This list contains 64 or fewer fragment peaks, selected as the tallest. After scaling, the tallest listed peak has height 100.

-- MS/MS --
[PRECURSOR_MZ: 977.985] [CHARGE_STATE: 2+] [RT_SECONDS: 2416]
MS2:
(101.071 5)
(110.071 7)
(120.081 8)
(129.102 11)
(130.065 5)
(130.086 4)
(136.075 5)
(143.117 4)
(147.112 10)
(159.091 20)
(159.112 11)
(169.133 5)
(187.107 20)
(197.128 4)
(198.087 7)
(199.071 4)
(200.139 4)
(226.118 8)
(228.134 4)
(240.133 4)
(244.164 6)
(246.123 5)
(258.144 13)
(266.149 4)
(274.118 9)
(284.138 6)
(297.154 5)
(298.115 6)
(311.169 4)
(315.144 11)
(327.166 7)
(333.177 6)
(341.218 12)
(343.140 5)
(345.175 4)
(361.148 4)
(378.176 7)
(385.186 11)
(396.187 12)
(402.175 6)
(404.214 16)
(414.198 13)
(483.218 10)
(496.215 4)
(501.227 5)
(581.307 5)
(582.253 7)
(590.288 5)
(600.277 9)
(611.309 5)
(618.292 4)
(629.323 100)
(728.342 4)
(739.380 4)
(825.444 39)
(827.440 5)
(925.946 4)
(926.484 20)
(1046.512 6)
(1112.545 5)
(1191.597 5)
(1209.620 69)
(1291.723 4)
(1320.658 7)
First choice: SVASSWQPWTPVPQAGEK
Posterior probability: 0.99
Modifications: none
Backbone bonds with an ion: 11 of 17
Source protein: Pleckstrin homology domain-containing family A member 2 (PLEKHA2, Q9HB19)
Residues: 349-366
Taxon: Homo sapiens
Order not fixed by the main ion series: S1-V2, S5-W6, P8-W9, P11-V12, P13-Q14, G16-E17
Labelled peaks:
immonium Q 101.071
y1-H2O+ 129.102
y1-NH3+ 130.086
y1+ 147.112
immonium W 159.091
a2+ 159.112
PV-CO internal 169.133
b2+ 187.107
PV internal 197.128
QP internal 226.118
b3-H2O+ 240.133
SW-CO internal 246.123
b3+ 258.144
SW internal 274.118
PW internal 284.138
PQA internal 297.154
WQ internal 315.144
b4-H2O+ 327.166
y3+ 333.177
SSW-H2O internal 343.140
b4+ 345.175
SSW internal 361.148
PWT internal 385.186
SWQ internal 402.175
y4+ 404.214
b5-H2O+ 414.198
PQAGE internal 483.218
PWTPV internal 581.307
a6+ 590.288
b6-H2O+ 600.277
y6-H2O+ 611.309
b6+ 618.292
y6+ 629.323
y8+ 825.444
y17-NH3++ 925.946
y9+ 926.484
y11+ 1209.620
y12-NH3+ 1320.658

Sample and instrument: The sample analysed here came from Homo sapiens. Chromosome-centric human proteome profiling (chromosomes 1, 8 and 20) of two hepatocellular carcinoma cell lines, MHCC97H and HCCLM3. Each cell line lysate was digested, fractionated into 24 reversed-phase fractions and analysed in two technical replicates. Recorded for this sample: run type: fraction series; strain: HCCLM3; material: cells; health: hepatocellular carcinoma; method: Q Exactive, data-dependent LC-MS/MS. Which fragmentation method? HCD.